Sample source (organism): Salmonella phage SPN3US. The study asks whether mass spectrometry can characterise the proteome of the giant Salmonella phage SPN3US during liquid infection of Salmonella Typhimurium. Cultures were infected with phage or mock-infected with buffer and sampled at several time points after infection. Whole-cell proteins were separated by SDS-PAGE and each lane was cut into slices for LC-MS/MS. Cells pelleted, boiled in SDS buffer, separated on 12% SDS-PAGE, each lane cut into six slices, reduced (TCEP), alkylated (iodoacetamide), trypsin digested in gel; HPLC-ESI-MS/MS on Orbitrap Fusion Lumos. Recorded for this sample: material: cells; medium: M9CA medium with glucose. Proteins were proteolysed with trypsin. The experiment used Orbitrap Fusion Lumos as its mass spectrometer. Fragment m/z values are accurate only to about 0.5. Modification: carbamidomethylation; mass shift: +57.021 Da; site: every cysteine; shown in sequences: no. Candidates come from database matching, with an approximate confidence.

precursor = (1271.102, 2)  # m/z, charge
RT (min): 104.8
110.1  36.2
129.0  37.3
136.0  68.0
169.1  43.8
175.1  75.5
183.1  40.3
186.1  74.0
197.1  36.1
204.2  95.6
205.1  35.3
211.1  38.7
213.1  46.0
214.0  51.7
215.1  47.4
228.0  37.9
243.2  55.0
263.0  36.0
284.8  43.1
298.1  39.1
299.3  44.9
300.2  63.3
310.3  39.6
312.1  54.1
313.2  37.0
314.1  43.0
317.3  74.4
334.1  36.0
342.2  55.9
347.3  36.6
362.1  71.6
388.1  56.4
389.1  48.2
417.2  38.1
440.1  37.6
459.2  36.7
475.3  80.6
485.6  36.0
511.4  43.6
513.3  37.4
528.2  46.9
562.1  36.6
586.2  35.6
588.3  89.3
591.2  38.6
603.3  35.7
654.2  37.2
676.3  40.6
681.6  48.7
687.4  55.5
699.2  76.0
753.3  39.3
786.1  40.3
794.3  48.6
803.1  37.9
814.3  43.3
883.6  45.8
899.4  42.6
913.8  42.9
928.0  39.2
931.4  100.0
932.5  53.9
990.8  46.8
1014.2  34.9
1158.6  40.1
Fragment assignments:
110.1  imm. H
129.0  y1-H2O
136.0  imm. Y
186.1  y2-H2O
204.2  y2
243.2  b2
300.2  b3
317.3  y3
388.1  y4
475.3  y5
562.1  b5
588.3  y6
687.4  y7
699.2  b6
Peptide call: EIGYVHSDMGFDANSCAVLSAIGK
Assignment confidence: good
Modified residues: only the fixed ones
Explained intensity: 29%
Backbone bonds with an ion: 10 of 23